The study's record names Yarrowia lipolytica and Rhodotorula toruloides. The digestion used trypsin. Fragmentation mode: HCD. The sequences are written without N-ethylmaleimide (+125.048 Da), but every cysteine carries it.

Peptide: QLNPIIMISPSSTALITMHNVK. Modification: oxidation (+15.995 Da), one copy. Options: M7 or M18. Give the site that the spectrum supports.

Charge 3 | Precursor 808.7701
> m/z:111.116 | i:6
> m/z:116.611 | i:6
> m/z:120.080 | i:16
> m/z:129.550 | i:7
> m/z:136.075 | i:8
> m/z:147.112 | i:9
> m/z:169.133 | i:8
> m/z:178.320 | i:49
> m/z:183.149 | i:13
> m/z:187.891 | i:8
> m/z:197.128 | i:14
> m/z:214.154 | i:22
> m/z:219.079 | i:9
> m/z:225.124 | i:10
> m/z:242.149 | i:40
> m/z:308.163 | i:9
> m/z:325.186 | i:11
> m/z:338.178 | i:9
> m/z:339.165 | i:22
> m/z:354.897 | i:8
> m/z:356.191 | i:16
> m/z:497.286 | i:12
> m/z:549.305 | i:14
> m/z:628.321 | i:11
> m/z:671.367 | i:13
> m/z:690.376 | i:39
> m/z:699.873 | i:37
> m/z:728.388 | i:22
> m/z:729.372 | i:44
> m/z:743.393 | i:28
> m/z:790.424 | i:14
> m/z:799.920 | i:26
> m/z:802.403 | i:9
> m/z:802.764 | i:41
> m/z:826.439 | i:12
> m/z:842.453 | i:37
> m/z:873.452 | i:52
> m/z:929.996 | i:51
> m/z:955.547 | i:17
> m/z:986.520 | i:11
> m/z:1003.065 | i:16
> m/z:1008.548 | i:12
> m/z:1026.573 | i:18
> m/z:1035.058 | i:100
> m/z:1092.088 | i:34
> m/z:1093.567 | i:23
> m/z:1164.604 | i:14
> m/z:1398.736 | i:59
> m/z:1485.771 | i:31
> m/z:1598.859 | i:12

The ion evidence from y6 at 729.372, y7 at 842.453 and b13 at 1398.736 matches a modified M7 and not a modification on M18. The site of modification is M7; the peptide is QLNPIIM[Oxidation]ISPSSTALITMHNVK.

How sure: almost certain, 99%
Assigned peaks: y1 (147.112) | a2 (214.154) | b2-17 (225.124) | b2 (242.149) | LNP internal (325.186) | b3-18 (338.178) | b3-17 (339.165) | b3 (356.191) | y4 (497.286) | b5-17 (549.305) | y5 (628.321) | y19(3+) (690.376) | y13(2+) (699.873) | y20(3+) (728.388) | y6 (729.372) | y14(2+) (743.393) | y15(2+) (799.920) | precursor-18(3+) (802.764) | b7 (826.439) | y7 (842.453) | y16(2+) (873.452) | y17(2+) (929.996) | y8 (955.547) | y18(2+) (986.520) | y19-64(2+) (1003.065) | b9-18 (1008.548) | b9 (1026.573) | y19(2+) (1035.058) | y20(2+) (1092.088) | b13 (1398.736) | y14 (1485.771) | y15 (1598.859)